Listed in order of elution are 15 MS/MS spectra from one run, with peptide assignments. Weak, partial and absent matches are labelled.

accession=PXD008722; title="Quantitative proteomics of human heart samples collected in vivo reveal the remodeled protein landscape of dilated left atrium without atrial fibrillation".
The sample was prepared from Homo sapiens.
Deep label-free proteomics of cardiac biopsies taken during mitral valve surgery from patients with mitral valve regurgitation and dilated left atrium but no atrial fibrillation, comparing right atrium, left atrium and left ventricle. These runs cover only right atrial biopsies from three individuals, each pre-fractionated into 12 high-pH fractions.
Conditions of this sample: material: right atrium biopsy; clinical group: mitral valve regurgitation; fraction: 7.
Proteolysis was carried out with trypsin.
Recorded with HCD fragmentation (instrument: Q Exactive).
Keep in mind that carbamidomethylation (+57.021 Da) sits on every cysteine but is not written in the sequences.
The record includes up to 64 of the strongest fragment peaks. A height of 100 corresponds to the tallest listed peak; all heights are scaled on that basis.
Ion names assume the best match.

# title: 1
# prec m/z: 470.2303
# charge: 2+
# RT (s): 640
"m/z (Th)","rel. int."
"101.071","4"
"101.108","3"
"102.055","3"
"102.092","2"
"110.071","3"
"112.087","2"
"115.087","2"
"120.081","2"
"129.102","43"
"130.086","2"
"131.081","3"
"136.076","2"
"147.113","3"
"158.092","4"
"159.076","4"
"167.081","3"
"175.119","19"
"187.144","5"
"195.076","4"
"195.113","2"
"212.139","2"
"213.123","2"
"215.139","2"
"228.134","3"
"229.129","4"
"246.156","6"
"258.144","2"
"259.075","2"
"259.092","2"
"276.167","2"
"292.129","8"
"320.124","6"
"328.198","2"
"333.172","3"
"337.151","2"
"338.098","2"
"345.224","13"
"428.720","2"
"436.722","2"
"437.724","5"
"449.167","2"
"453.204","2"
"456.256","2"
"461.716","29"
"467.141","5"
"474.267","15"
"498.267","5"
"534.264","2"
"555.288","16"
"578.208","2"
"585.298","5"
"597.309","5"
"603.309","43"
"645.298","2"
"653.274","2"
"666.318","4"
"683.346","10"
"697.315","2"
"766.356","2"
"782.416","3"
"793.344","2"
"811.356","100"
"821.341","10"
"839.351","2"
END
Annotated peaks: no ion series assigned
Interpretation: unknown
Precursor neutral mass: 938.446 Da
A peptide near this m/z would explain some peaks: SAVQGPPER, charge 2, m/z 470.75; its peaks: 159.076 = b2 | 175.119 = y1 | 258.144 = b3 | 498.267 = y4 | 555.288 = y5 | 683.346 = y6 | 782.416 = y7

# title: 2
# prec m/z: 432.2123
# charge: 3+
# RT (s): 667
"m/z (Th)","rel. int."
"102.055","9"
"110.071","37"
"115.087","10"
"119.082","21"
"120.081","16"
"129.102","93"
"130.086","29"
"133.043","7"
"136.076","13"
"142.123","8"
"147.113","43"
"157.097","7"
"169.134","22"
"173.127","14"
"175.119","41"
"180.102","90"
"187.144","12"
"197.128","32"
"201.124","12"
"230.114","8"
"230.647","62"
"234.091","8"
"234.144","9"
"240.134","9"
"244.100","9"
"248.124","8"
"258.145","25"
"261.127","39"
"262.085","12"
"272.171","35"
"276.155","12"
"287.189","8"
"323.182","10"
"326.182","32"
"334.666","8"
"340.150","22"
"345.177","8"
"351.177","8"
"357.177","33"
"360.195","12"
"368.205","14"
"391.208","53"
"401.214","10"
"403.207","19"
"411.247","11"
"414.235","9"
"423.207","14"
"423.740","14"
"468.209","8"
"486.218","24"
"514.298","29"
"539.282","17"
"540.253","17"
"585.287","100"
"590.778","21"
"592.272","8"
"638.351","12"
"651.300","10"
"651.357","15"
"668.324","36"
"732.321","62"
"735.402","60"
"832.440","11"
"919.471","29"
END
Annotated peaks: no ion series assigned
Interpretation: none found
Precursor neutral mass: 1293.615 Da

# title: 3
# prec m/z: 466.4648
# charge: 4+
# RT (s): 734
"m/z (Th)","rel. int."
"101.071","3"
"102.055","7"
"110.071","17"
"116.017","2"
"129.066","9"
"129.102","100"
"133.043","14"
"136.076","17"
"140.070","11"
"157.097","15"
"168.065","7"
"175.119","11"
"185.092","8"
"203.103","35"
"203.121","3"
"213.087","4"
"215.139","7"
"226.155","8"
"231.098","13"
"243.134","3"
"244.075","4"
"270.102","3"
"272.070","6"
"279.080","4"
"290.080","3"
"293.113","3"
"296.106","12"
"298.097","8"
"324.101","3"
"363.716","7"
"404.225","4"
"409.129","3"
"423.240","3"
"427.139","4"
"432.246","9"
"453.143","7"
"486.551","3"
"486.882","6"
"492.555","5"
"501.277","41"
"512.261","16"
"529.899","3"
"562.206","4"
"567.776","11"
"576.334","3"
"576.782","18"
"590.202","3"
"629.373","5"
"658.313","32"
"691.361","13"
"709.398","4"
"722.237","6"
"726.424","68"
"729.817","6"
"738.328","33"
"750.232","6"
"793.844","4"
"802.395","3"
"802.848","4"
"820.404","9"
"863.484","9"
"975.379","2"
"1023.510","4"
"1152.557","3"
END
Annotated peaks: no ion series assigned
Interpretation: unknown
Precursor neutral mass: 1861.830 Da

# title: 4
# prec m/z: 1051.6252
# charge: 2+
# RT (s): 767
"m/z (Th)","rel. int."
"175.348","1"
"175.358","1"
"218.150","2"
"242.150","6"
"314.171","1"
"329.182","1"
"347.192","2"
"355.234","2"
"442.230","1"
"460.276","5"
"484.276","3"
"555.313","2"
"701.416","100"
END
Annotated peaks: no ion series assigned
Interpretation: unknown
Precursor neutral mass: 2101.236 Da

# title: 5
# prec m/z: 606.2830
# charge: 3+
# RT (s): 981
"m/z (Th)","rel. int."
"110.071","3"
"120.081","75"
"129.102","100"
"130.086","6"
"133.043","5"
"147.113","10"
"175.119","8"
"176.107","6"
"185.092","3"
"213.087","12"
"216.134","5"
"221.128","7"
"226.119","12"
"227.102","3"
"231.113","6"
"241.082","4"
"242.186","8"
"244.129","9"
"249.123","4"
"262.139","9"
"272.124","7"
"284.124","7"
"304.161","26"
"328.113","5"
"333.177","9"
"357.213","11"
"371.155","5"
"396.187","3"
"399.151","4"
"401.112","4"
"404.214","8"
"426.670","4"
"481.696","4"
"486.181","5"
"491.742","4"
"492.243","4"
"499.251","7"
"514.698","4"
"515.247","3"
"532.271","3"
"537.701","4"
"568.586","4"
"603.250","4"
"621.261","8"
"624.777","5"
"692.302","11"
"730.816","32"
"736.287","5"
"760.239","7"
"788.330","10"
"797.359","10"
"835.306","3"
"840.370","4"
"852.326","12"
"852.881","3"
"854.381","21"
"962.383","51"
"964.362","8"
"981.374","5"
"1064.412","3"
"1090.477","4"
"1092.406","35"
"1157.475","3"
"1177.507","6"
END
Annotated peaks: no ion series assigned
Interpretation: not identified
Precursor neutral mass: 1815.827 Da

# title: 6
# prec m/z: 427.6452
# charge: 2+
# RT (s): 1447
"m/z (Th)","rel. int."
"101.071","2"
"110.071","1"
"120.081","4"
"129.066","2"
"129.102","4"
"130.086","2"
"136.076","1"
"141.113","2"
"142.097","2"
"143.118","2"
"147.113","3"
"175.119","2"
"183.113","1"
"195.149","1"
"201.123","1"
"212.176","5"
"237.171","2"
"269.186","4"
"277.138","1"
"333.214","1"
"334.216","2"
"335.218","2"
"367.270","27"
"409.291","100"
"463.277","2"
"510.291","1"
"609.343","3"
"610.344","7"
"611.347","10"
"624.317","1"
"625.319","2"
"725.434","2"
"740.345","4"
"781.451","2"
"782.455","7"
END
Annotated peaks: no ion series assigned
Interpretation: unknown
Precursor neutral mass: 853.276 Da

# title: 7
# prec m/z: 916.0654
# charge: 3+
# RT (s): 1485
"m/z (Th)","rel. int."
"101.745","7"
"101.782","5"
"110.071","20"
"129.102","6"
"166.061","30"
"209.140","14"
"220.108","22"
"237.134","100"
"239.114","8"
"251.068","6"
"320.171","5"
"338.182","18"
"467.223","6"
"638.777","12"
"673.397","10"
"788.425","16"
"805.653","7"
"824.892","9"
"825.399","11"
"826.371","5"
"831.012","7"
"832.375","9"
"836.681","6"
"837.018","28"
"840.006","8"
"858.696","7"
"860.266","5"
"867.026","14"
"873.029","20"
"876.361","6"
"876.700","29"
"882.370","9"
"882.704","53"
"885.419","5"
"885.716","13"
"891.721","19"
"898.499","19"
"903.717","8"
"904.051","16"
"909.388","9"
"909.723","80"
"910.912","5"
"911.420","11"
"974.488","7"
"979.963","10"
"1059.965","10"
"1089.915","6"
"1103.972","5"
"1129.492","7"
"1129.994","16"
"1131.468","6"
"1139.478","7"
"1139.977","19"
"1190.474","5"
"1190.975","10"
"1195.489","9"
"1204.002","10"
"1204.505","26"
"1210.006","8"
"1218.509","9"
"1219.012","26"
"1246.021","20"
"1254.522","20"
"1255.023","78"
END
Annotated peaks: no ion series assigned
Interpretation: not identified
Precursor neutral mass: 2745.174 Da

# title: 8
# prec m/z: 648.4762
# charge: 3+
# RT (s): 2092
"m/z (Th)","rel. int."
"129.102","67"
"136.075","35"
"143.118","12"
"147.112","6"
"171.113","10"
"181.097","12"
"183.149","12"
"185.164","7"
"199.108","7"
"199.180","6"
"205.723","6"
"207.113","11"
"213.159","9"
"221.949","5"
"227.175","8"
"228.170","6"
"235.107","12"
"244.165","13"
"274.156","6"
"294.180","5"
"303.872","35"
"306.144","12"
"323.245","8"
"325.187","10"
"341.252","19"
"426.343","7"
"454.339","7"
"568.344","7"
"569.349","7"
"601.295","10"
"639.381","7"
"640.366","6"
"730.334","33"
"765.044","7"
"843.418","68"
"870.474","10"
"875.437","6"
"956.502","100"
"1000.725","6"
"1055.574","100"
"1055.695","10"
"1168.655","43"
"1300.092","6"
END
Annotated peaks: no ion series assigned
Interpretation: no peptide assigned
Precursor neutral mass: 1942.407 Da

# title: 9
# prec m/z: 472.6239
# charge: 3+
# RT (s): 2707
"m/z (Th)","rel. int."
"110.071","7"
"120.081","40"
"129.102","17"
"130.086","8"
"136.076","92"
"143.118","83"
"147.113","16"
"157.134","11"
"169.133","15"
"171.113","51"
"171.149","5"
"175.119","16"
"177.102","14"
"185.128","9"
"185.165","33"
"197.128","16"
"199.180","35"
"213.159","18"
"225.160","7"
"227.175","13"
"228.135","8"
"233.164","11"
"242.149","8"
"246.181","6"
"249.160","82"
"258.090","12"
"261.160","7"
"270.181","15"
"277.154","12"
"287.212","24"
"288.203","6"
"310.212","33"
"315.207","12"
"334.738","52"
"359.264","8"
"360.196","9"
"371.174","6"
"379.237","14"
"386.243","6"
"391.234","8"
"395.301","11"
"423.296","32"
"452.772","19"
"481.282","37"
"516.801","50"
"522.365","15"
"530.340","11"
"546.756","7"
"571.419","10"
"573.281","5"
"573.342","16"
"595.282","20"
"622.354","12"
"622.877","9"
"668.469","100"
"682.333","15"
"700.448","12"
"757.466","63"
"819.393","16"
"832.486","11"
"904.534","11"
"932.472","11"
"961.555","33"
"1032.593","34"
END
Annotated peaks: no ion series assigned
Interpretation: no peptide assigned
Precursor neutral mass: 1414.850 Da

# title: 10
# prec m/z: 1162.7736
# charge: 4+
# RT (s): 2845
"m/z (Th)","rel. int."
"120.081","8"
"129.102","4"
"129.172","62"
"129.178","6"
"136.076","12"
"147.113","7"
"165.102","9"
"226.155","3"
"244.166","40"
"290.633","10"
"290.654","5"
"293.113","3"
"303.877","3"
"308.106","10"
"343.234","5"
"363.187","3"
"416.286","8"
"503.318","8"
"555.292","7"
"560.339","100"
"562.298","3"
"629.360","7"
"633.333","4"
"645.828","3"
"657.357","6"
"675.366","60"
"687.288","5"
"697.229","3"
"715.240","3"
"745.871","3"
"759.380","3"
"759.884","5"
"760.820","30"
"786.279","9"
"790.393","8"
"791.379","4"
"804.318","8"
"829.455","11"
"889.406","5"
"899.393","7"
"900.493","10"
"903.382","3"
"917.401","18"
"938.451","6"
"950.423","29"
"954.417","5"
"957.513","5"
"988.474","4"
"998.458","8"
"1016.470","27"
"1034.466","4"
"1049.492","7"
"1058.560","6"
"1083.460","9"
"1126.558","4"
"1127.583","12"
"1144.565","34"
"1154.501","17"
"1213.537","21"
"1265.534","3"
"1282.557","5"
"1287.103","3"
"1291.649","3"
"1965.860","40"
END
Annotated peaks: no ion series assigned
Interpretation: no peptide assigned
Precursor neutral mass: 4647.065 Da

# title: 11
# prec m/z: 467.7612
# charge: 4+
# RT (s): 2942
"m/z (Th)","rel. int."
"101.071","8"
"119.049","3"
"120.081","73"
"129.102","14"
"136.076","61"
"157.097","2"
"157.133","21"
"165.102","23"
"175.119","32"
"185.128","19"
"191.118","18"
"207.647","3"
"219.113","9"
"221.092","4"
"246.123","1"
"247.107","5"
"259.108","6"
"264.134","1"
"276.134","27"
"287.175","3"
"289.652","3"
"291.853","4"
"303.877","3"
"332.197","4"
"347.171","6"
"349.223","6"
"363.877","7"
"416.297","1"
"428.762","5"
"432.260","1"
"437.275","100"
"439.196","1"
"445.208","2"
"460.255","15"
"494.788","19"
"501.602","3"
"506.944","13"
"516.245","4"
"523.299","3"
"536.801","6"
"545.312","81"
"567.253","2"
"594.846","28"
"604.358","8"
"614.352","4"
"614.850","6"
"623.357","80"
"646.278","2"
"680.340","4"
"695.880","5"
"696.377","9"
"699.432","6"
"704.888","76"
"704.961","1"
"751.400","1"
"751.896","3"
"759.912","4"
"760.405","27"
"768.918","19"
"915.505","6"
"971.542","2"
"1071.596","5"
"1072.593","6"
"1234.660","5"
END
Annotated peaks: 175.119 = y1 | 416.297 = y3 | 604.358 = y5 | 437.275 = y7²⁺ | 291.853 = y7³⁺ | 494.788 = y8²⁺ | 545.312 = y9²⁺ | 363.877 = y9³⁺ | 594.846 = y10²⁺ | 623.357 = y11²⁺ | 704.888 = y12²⁺ | 768.918 = y13²⁺ | 185.128 = b2 | 332.197 = b3 | 460.255 = b4 | 680.340 = b6 | 428.762 = y7-NH3²⁺ | 971.542 = y8-NH3 | 1072.593 = y9-NH3 | 536.801 = y9-NH3²⁺ | 614.352 = y11-H2O²⁺ | 614.850 = y11-NH3²⁺ | 695.880 = y12-H2O²⁺ | 696.377 = y12-NH3²⁺ | 759.912 = y13-H2O²⁺ | 760.405 = y13-NH3²⁺ | 157.133 = a2 | 432.260 = a4 | 129.102 = GV-CO internal | 157.097 = GV internal | 191.118 = AF-CO internal | 219.113 = AF internal | 221.092 = YG internal | 276.134 = FQ internal | 347.171 = AFQ internal | 439.196 = FQY internal | 101.071 = immonium Q | 120.081 = immonium F | 136.076 = immonium Y
Interpretation: IAFQYGVTDLRGMLKR [0.99]
Elemental formula: C84H138N24O22S
Bond coverage: 11 of 15
Precursor neutral mass: 1867.016 Da
Residues the ladder does not order: I1-A2, L10-R11, G12-M13, L14-K15

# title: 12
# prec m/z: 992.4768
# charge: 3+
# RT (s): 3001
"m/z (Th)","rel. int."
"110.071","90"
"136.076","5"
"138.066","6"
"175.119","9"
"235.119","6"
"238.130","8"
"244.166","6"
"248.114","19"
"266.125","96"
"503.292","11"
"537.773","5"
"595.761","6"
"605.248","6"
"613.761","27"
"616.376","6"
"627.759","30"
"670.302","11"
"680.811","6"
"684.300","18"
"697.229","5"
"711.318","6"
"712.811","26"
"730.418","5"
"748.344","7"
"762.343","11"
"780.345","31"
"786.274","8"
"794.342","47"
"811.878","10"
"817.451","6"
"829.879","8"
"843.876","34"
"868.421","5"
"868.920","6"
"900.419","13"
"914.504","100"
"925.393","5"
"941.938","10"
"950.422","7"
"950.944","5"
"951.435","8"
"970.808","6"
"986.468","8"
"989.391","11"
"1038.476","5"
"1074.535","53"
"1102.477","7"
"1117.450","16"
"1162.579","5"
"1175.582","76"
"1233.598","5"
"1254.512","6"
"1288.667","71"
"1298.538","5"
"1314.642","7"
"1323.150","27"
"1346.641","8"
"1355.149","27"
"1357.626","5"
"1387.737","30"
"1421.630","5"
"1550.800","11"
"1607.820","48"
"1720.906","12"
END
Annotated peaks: no ion series assigned
Interpretation: no peptide assigned
Precursor neutral mass: 2974.409 Da

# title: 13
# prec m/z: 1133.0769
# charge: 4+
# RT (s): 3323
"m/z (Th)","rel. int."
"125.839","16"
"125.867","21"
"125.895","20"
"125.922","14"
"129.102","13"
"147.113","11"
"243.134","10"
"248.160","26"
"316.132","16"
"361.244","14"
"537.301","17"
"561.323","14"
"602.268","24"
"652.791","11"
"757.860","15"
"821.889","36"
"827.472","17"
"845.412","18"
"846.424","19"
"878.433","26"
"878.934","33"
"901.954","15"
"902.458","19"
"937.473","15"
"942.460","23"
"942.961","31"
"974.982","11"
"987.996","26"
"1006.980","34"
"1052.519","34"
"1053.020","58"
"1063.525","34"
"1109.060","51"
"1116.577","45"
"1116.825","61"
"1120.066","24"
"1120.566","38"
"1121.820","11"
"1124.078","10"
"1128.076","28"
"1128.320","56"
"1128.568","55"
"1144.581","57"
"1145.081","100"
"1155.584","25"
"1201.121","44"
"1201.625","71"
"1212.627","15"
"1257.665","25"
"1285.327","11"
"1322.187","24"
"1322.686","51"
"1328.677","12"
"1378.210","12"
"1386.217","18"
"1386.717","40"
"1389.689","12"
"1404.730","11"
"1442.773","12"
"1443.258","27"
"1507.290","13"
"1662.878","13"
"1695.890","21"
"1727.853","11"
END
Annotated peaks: no ion series assigned
Interpretation: unidentified
Precursor neutral mass: 4528.278 Da

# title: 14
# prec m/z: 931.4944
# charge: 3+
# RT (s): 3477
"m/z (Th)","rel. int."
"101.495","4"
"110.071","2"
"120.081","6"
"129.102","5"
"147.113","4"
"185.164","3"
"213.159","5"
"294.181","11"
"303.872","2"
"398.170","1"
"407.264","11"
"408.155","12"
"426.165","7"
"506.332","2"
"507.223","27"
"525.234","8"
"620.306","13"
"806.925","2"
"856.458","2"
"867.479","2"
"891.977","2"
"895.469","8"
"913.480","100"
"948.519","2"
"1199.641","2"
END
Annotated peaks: no ion series assigned
Interpretation: unknown
Precursor neutral mass: 2791.461 Da

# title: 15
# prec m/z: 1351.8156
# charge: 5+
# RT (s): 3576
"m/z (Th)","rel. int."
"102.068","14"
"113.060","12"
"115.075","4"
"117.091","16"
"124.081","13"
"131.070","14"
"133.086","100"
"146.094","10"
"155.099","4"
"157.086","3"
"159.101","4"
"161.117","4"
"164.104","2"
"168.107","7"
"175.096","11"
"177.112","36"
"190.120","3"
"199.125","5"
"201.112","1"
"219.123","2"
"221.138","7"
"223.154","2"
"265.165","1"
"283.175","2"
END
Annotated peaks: no ion series assigned
Interpretation: unassigned
Precursor neutral mass: 6754.042 Da